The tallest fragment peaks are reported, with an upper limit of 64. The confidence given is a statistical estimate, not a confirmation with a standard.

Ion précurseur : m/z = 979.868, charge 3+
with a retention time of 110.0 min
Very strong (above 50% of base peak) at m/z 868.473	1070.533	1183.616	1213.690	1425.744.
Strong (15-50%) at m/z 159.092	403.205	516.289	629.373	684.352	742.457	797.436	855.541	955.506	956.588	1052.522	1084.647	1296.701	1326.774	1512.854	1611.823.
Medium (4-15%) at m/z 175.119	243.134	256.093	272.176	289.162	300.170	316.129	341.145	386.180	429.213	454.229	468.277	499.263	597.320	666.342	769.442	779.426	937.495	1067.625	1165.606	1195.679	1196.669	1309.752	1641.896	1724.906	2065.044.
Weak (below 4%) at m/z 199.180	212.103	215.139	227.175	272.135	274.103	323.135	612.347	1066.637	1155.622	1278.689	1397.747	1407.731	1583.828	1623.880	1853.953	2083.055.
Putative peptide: [TMTpro]-YESLASDLLEWIEQTIIILNNR, firm
Mods: a TMTpro tag on the N-terminus
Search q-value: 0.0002
Protein's organism: Rattus norvegicus
Observed mass: 2936.582 Da
What each peak is: b7 = 1070.533 | b8 = 1183.616 | b10 = 1425.744 | b5 = 868.473 | y10 = 1213.690 | y6 = 742.457 | imm W = 159.092 | b9 = 1296.701 | b4 = 797.436 | y4 = 516.289 | y5 = 629.373 | y8 = 956.588 | y7 = 855.541 | y9 = 1084.647 | y11 = 1326.774 | b11 = 1611.823 | y3 = 403.205 | b3 = 684.352 | y12 = 1512.854 | b7-H2O = 1052.522 | b6 = 955.506 | b4-H2O = 779.426 | y13 = 1641.896 | int LE = 243.134 | int WI-CO = 272.176 | b2 = 597.320 | y10-NH3 = 1196.669 | b6-H2O = 937.495 | b3-H2O = 666.342 | y1 = 175.119 | b12 = 1724.906 | y9-NH3 = 1067.625 | y3-NH3 = 386.180 | int LEW = 429.213 | y2 = 289.162 | y10-H2O = 1195.679 | b1 = 468.277 | b8-H2O = 1165.606 | b15-H2O = 2065.044 | int EW = 316.129 | int ASD-H2O = 256.093 | y11-NH3 = 1309.752 | int WI = 300.170 | a4 = 769.442 | y4-NH3 = 499.263 | b10-H2O = 1407.731 | y2-NH3 = 272.135 | int ASD = 274.103 | int LL = 227.175 | a8 = 1155.622 | a10 = 1397.747 | b15 = 2083.055 | y9-H2O = 1066.637 | b9-H2O = 1278.689 | int LL-CO = 199.180 | int TI = 215.139 | y13-H2O = 1623.880 | b13 = 1853.953 | a11 = 1583.828 | y5-NH3 = 612.347

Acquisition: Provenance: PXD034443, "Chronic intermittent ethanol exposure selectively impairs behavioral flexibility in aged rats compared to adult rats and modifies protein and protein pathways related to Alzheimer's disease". Species of origin: Rattus norvegicus. The sample: material: hippocampus; time: aged (70 weeks old at start); tmt mix: ethanol gavage and water gavage rats; fraction: 1. The protein sample was treated with trypsin for digestion. Tandem mass spectra were obtained on Q Exactive HF.